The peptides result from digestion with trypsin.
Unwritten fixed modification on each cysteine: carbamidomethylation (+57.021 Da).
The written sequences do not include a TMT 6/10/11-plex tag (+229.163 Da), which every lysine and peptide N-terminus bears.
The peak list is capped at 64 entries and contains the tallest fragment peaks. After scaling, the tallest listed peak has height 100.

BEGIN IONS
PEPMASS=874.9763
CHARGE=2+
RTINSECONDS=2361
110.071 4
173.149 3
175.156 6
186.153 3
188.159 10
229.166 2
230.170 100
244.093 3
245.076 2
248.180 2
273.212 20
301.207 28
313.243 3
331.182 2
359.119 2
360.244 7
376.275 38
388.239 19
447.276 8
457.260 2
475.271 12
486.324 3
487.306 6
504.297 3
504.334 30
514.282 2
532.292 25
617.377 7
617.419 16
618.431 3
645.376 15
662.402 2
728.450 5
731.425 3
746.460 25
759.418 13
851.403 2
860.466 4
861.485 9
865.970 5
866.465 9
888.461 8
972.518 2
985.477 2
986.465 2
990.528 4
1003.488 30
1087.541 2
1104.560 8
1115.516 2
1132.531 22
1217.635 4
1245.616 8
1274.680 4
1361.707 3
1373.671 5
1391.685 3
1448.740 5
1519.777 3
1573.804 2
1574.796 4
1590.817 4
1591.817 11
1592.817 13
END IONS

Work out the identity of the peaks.
* 376.275 = y1
* 504.334 = y2
* 617.419 = y3
* 746.460 = y4
* 861.485 = y5
* 990.528 = y6
* 1274.680 = y9
* 1361.707 = y10
* 1448.740 = y11
* 301.207 = b1
* 388.239 = b2
* 475.271 = b3
* 532.292 = b4
* 645.376 = b5
* 759.418 = b6
* 888.461 = b7
* 1003.488 = b8
* 1132.531 = b9
* 1245.616 = b10
* 1373.671 = b11
* 486.324 = y2-H2O
* 487.306 = y2-NH3
* 728.450 = y4-H2O
* 972.518 = y6-H2O
* 1087.541 = y7-NH3
* 457.260 = b3-H2O
* 514.282 = b4-H2O
* 985.477 = b8-H2O
* 986.465 = b8-NH3
* 273.212 = a1
* 360.244 = a2
* 447.276 = a3
* 504.297 = a4
* 617.377 = a5
* 731.425 = a6
* 860.466 = a7
* 865.970 = precursor-H2O++
* 866.465 = precursor-NH3++
* 244.093 = int. NE
* 245.076 = int. ED
* 359.119 = int. NED
* 230.170 = tag ion

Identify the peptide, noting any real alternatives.
ASSGLNEDEIQK
Assignment confidence: high, 99%

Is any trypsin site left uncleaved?
No site was missed.

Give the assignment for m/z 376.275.
m/z 376.275 corresponds to y1, i.e. the last residue (K), charge 1+.